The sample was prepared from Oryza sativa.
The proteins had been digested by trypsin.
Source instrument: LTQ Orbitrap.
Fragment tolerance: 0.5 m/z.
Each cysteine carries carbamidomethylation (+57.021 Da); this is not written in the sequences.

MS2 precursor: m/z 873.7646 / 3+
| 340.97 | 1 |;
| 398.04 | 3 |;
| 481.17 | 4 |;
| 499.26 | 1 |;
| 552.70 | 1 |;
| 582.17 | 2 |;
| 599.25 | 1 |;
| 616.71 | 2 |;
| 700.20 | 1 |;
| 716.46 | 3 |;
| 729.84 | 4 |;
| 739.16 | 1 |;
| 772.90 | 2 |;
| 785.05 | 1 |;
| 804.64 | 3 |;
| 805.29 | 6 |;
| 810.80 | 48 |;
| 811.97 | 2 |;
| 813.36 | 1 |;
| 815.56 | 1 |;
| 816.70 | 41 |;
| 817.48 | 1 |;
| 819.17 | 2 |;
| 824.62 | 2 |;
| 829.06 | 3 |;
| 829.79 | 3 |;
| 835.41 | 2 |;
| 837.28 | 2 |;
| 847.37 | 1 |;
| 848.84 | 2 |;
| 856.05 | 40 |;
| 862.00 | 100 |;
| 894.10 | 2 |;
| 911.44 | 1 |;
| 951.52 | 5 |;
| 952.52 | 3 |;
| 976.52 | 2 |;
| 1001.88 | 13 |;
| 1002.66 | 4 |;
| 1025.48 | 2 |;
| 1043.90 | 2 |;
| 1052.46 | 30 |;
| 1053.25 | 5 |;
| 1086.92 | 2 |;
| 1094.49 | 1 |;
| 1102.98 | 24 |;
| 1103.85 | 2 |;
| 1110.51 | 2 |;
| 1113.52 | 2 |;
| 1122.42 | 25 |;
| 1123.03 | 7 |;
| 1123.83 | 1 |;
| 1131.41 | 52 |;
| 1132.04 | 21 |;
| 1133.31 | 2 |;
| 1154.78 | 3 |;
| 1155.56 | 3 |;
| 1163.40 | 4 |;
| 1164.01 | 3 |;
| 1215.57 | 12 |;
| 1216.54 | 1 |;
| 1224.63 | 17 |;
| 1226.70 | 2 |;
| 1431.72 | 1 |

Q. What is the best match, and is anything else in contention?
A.
- GNWGTTTDEILAQETGEALKLDEK | almost certain

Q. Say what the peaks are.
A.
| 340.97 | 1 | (none);
| 398.04 | 3 | (b(4)-NH3);
| 481.17 | 4 | (none);
| 499.26 | 1 | (none);
| 552.70 | 1 | (none);
| 582.17 | 2 | (none);
| 599.25 | 1 | (none);
| 616.71 | 2 | (none);
| 700.20 | 1 | (none);
| 716.46 | 3 | (y(13)^2);
| 729.84 | 4 | (none);
| 739.16 | 1 | (none);
| 772.90 | 2 | (none);
| 785.05 | 1 | (none);
| 804.64 | 3 | (none);
| 805.29 | 6 | (a(8));
| 810.80 | 48 | (none);
| 811.97 | 2 | (none);
| 813.36 | 1 | (none);
| 815.56 | 1 | (none);
| 816.70 | 41 | (y(7) or y(22)^3);
| 817.48 | 1 | (none);
| 819.17 | 2 | (none);
| 824.62 | 2 | (none);
| 829.06 | 3 | (b(16)-H2O^2);
| 829.79 | 3 | (y(15)^2);
| 835.41 | 2 | (none);
| 837.28 | 2 | (none);
| 847.37 | 1 | (none);
| 848.84 | 2 | (none);
| 856.05 | 40 | (none);
| 862.00 | 100 | (none);
| 894.10 | 2 | (none);
| 911.44 | 1 | (none);
| 951.52 | 5 | (y(17)^2);
| 952.52 | 3 | (none);
| 976.52 | 2 | (none);
| 1001.88 | 13 | (y(18)^2);
| 1002.66 | 4 | (none);
| 1025.48 | 2 | (none);
| 1043.90 | 2 | (none);
| 1052.46 | 30 | (y(19)^2);
| 1053.25 | 5 | (none);
| 1086.92 | 2 | (none);
| 1094.49 | 1 | (none);
| 1102.98 | 24 | (y(20)^2);
| 1103.85 | 2 | (none);
| 1110.51 | 2 | (none);
| 1113.52 | 2 | (none);
| 1122.42 | 25 | (y(21)-H2O^2);
| 1123.03 | 7 | (none);
| 1123.83 | 1 | (none);
| 1131.41 | 52 | (y(21)^2);
| 1132.04 | 21 | (none);
| 1133.31 | 2 | (none);
| 1154.78 | 3 | (none);
| 1155.56 | 3 | (none);
| 1163.40 | 4 | (none);
| 1164.01 | 3 | (none);
| 1215.57 | 12 | (y(11)-NH3 or y(22)-H2O^2);
| 1216.54 | 1 | (none);
| 1224.63 | 17 | (y(22)^2);
| 1226.70 | 2 | (none);
| 1431.72 | 1 | (none)

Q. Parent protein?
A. Hyaluronan/mRNA-binding protein domain-containing protein (OsJ_19323, B9FLA5), residues 197 to 220 (shared; other genes: 3).

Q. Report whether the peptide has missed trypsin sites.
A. Cleavage was missed after K20, for a total of 1.